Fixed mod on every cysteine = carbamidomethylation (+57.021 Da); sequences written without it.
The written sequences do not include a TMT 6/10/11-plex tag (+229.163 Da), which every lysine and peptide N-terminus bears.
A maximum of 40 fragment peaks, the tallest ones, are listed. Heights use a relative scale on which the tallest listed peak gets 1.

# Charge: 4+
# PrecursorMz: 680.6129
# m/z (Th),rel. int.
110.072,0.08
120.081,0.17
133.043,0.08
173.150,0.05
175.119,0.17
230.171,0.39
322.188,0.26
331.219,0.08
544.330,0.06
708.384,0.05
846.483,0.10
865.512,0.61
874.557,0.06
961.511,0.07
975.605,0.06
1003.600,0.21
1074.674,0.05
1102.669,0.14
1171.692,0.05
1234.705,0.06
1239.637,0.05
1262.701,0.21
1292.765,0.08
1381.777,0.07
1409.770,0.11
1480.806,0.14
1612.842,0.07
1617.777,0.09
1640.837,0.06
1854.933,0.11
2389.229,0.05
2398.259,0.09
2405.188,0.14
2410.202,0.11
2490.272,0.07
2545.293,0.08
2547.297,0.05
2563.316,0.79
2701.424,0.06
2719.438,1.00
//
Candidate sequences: {"TWKEVCFACVDGKEFR": 0.99}
Monoisotopic mass: 2718.4230 Da
Precursor mass error: -0.2 ppm
Share of listed intensity explained: 72%
Bonds covered: 11 of 15
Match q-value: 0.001
Protein match: Clathrin heavy chain 1 (CLTC, Q00610)
Precursor neutral mass: 2718.422 Da
Order taken from the database: W2-K3, V10-D11, G12-E14
Fragment matches: 120.081 -> F immonium; 133.043 -> C(cam) immonium; 175.119 -> y1; 230.171 -> cleaved tag; 322.188 -> y2; 331.219 -> b1; 544.330 -> int(GKE); 865.512 -> y5; 874.557 -> b3; 975.605 -> a4; 1003.600 -> b4; 1074.674 -> a5; 1102.669 -> b5; 1234.705 -> a6; 1239.637 -> y8; 1262.701 -> b6; 1381.777 -> a7; 1409.770 -> b7; 1480.806 -> b8; 1612.842 -> a9; 1617.777 -> y11; 1640.837 -> b9; 1854.933 -> b11; 2389.229 -> y15; 2398.259 -> b14; 2719.438 -> prec

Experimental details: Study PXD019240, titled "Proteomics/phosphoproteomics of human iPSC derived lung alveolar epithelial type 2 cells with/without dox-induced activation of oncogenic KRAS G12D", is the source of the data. Sampled organism(s): Homo sapiens. The proteins had been digested by trypsin. What were the spectra measured on? Q Exactive HF-X. Processing: isotope clusters collapsed and converted to charge 1; other peaks left as measured.